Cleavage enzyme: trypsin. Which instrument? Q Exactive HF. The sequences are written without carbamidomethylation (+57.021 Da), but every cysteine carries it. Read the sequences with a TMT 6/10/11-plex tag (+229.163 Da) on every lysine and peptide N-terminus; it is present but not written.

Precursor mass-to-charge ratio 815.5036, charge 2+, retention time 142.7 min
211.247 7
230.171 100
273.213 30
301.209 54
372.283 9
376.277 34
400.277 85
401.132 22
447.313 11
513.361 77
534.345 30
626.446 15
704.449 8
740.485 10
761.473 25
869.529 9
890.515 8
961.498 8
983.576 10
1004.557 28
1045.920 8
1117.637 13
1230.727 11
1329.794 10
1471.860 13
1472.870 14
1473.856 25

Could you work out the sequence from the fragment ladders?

Precursor m/z 815.5036, charge 2+, neutral mass 1628.993 Da.

y series, C-terminal end first, starting from the mass of water plus a proton (19.018):
y1 376.277: +357.259 = K(+229.16)
y2 447.313: +71.036 = A
y3 534.345: +87.032 = S
y5 704.449: +170.104 = a gap that may be A + V, or G + L/I (this step gives no order)
y6 761.473: +57.024 = G
y7 890.515: +129.042 = E
y8 1004.557: +114.042 = N
y9 1117.637: +113.080 = L/I
y10 1230.727: +113.090 = L/I
y11 1329.794: +99.067 = V
Taking the last y ion from MH+ leaves 300.21 = A with the terminal +229.16

We read the b series from the N-terminus, starting from a proton (1.007):
b1 301.209: +300.202 = A with the terminal +229.16
b2 400.277: +99.068 = V
b3 513.361: +113.084 = L/I
b4 626.446: +113.085 = L/I
b5 740.485: +114.039 = N
b6 869.529: +129.044 = E
b? 983.576: +114.047 = tentatively N, or G + G

Between the cleavages of b 983.576 and y 704.449, by the precursor mass: 57.02 = G
Between the cleavages of b 983.576 and y 534.345, by the precursor mass: 113.09 = L/I

Peptide matched to the spectrum: AVLLNEGGLSAK, computed mass 1628.987 Da. Telling L from I takes more than these masses.

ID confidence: secure, 99%
Peak annotations: tag ion at 230.171 | a1 at 273.213 | b1 at 301.209 | a2 at 372.283 | y1 at 376.277 | b2 at 400.277 | y2 at 447.313 | b3 at 513.361 | y3 at 534.345 | b4 at 626.446 | y5 at 704.449 | b5 at 740.485 | y6 at 761.473 | b6 at 869.529 | y7 at 890.515 | b8 at 983.576 | y8 at 1004.557 | y9 at 1117.637 | y10 at 1230.727 | y11 at 1329.794